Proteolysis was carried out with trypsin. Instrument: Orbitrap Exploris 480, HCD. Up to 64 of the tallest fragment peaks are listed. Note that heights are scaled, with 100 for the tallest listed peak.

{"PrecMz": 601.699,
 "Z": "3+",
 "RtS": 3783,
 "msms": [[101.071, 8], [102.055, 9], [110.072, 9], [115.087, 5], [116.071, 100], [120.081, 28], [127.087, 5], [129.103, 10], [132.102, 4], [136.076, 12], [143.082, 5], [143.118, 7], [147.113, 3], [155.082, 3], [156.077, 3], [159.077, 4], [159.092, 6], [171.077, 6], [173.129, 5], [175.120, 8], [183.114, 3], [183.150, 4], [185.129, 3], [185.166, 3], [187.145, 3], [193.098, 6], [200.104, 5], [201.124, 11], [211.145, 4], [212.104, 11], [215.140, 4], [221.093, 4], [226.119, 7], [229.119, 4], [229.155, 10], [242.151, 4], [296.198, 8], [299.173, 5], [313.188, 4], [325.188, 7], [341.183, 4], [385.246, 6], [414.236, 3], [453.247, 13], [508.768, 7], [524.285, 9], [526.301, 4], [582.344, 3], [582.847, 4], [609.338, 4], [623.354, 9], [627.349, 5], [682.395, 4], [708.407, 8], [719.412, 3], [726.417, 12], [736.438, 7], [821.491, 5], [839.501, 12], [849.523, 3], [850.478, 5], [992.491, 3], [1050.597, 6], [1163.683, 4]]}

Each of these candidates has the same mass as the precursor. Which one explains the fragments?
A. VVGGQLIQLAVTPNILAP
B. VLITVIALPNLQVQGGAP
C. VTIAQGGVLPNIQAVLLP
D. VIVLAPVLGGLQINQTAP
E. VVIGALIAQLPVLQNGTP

Result: C, VTIAQGGVLPNIQAVLLP. Matched fragment ions of the b and y series: 2 for A, 1 for B, 9 for C, 1 for D and 1 for E.

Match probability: 99%
Peak annotations: imm(Q) (101.071), y1 (116.071), a2 (173.129), b2-H2O (183.114), IA internal (185.129), TI-CO internal (187.145), AQ internal (200.104), b2 (201.124), y2-H2O (211.145), PN internal (212.104), TI internal (215.140), y2 (229.155), IQ internal (242.151), b3-H2O (296.198), QAV internal (299.173), IAQ internal (313.188), LPN internal (325.188), b4 (385.246), TIAQ internal (414.236), PNIQ internal (453.247), PNIQA internal (524.285), b7-H2O (609.338), PNIQAV internal (623.354), b7 (627.349), b8-H2O (708.407), b8 (726.417), b9-H2O (821.491), b9 (839.501), b11 (1050.597), b12 (1163.683)